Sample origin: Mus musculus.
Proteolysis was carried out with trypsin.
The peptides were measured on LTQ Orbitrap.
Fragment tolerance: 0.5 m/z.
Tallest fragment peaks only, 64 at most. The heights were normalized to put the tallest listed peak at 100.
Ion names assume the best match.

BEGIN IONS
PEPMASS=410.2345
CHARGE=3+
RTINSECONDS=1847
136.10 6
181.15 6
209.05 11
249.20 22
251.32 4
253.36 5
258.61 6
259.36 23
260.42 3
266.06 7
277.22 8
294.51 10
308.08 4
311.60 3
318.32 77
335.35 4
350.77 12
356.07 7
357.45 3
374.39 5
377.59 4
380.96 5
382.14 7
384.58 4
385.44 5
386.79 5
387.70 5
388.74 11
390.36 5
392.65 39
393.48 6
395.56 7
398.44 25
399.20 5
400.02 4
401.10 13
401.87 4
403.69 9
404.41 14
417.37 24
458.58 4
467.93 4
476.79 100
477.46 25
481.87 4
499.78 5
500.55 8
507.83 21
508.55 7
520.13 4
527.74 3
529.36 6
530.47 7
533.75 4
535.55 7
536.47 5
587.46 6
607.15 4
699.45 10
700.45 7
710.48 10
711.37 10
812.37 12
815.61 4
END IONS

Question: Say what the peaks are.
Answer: 476.79 y8^2+ | 318.32 y2 | 417.37 y3 | 249.20 a2 | 404.41 p-H2O^3+ | 812.37 b7 | 699.45 b6 | 294.51 y5^2+ | 277.22 b2 | 530.47 y4 | 529.36 b4 | 587.46 y5 | 181.15 y1 | 815.61 y7

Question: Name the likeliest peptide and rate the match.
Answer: {"YLHDLGIVHR(+6.02)": 0.99}

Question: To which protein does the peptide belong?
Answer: Calcium/calmodulin-dependent protein kinase type 1 (Camk1, Q91YS8), residues 131 to 140.

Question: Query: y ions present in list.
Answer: y1, y2, y3, y4, y5, y7 and y8.